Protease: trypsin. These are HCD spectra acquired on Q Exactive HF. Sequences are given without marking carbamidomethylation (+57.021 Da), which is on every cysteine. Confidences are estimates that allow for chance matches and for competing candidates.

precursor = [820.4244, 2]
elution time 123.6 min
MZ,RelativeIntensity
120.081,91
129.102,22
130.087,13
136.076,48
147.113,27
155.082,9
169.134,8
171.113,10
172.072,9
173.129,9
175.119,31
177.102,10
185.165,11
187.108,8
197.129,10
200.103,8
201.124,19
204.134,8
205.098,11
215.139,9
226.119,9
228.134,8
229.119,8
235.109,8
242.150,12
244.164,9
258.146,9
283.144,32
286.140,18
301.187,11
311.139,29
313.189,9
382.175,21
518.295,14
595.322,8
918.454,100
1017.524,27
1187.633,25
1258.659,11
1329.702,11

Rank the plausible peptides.
FYAAGLVPTSDTLER
Match confidence: 0.99
Not ruled out: nothing close

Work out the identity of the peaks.
120.081: Imm-F
136.076: Imm-Y
169.134: internal-VP-CO
171.113: internal-GL
175.119: y1
197.129: internal-VP
200.103: internal-AAG
215.139: internal-TL
235.109: internal-YA
242.150: internal-AGL
283.144: a2
286.140: internal-PTS
311.139: b2
313.189: internal-AAGL
382.175: b3
518.295: y4
918.454: y8
1017.524: y9
1187.633: y11
1258.659: y12
1329.702: y13